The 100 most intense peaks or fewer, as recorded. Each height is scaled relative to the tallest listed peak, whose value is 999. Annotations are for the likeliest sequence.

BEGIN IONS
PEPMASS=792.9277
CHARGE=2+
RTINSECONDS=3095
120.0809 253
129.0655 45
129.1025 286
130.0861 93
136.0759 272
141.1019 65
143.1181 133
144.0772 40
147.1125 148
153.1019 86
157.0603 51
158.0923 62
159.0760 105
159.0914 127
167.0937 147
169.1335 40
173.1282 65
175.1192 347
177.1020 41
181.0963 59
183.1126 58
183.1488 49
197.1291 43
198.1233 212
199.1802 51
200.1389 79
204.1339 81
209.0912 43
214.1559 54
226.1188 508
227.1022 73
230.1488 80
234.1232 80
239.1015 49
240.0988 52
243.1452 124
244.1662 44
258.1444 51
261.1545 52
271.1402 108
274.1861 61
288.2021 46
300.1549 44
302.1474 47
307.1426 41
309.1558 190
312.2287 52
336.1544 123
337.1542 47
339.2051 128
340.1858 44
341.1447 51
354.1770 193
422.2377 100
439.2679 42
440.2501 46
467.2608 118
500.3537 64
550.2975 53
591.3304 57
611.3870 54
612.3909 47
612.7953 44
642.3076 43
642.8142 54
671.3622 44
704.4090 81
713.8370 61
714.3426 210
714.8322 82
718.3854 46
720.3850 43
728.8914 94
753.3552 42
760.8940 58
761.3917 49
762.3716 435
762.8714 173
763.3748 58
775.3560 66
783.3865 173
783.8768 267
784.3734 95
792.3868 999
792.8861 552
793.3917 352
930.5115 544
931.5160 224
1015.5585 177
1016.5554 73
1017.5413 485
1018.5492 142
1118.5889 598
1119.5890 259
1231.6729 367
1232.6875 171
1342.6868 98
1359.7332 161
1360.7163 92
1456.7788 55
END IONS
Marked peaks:
y1: 175.1192
y5: 591.3304
y6: 704.4090
y8: 930.5115
y9: 1017.5413
y10: 1118.5889
y11: 1231.6729
y12: 1359.7332
y13: 1456.7788
y13++: 728.8914
b1: 129.0655
b2: 226.1188
b3: 354.1770
b4: 467.2608
y1-NH3: 158.0923
y12-H2O++: 671.3622
y13-NH3++: 720.3850
b5-H2O: 550.2975
a2: 198.1233
a4: 439.2679
int(PQL): 339.2051
int(PEL): 340.1858
int(PQLT): 440.2501
y8 iso1: 931.5160
y9 iso1: 1018.5492
y10 iso1: 1119.5890
Suggested sequence: [+57.0215]-APQLTSPELMALTR (confidence 80%)
Neutral mass: 1583.841 Da

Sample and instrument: Digestion: trypsin. How were the spectra acquired? On Q Exactive HF, using HCD.